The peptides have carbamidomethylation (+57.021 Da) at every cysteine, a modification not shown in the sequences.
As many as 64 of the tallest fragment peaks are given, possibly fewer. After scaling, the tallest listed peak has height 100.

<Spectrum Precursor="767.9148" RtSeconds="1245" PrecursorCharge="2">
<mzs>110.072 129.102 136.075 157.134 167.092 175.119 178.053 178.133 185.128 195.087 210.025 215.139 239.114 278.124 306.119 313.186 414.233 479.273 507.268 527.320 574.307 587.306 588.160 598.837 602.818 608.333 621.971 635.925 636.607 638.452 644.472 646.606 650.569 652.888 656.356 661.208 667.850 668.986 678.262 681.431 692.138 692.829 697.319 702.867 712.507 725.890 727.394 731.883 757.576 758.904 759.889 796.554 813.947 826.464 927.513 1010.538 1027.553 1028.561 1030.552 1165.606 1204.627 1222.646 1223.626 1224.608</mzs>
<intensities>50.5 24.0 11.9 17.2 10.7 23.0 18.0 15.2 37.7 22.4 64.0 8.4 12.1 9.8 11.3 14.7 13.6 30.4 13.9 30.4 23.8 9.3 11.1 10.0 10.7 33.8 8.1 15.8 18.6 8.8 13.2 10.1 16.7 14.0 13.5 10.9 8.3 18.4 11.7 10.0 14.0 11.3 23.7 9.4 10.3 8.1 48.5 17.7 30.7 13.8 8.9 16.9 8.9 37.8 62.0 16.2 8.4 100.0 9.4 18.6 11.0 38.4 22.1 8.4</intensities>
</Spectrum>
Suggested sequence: LAQGHTTVAELTQR[+10.0083]
Est. probability: 99%
Precursor error: +0.8 ppm
Explained intensity: 52%
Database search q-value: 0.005
Precursor neutral mass: 1533.815 Da
Stretches of unproven order: L1-A2, Q13-R14
Ions assigned:
m/z 110.072: imm(H)
m/z 157.134: a2
m/z 167.092: int. GH-CO
m/z 185.128: b2
m/z 195.087: int. GH
m/z 215.139: int. LT
m/z 239.114: int. HT
m/z 313.186: b3
m/z 414.233: y3
m/z 479.273: a5
m/z 507.268: b5
m/z 527.320: y4
m/z 574.307: y10-H2O^2
m/z 602.818: b12-H2O^2
m/z 656.356: y5
m/z 702.867: y13-NH3^2
m/z 727.394: y6
m/z 758.904: precursor-H2O^2
m/z 826.464: y7
m/z 927.513: y8
m/z 1010.538: y9-H2O
m/z 1028.561: y9
m/z 1165.606: y10
m/z 1204.627: b12-H2O
m/z 1222.646: b12

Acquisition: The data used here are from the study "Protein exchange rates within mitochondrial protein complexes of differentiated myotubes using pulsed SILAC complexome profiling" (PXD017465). The analysed material came from Mus musculus. Conditions of this sample: strain: C2C12; material: differentiated myotubes, mitochondrial fraction; treatment: pulsed SILAC heavy arginine and lysine; time: 6 hours labelling. Enzyme used for proteolysis: trypsin. Spectra were recorded on Q Exactive using HCD fragmentation.